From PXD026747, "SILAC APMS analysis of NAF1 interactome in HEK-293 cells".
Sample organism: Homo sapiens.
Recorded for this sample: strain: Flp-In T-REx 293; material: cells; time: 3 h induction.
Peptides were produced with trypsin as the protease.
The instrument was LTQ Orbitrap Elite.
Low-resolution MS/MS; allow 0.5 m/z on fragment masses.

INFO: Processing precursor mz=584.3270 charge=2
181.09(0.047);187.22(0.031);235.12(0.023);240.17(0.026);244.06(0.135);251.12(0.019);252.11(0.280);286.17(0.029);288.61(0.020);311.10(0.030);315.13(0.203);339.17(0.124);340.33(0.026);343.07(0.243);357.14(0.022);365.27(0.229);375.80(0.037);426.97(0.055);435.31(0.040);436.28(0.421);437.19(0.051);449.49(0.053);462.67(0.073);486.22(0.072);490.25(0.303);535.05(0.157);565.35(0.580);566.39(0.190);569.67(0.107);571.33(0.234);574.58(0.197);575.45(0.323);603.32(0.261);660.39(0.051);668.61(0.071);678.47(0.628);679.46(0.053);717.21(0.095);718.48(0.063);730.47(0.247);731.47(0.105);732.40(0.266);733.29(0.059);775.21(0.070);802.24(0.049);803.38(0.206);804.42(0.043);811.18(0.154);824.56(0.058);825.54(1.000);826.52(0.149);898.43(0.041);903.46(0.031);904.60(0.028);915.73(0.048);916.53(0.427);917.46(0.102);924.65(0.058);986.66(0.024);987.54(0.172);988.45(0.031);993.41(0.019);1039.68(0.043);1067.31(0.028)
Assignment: GADVFLEALAR[+6.0201]
How sure: confident, 99%
Bonds covered: 9 of 10
Organism: Homo sapiens
Precursor neutral mass: 1166.639 Da
Stretches of unproven order: G1-A2
Ion assignments: 825.54 y7, 678.47 y6, 565.35 y5, 916.53 b9, 436.28 y4, 575.45 precursor-18^2, 490.25 b5, 252.11 y2, 732.40 b7, 603.32 b6, 343.07 b4, 365.27 y3, 803.38 b8, 315.13 a4, 566.39 y5 13C, 987.54 b10, 826.52 y7 13C, 244.06 b3, 917.46 b9 13C, 733.29 b7 13C, 924.65 y8, 679.46 y6 13C, 437.19 y4 13C, 660.39 y6-18, 181.09 y1, 804.42 b8 13C, 1039.68 y9, 898.43 b9-18, 988.45 b10 13C, 235.12 y2-17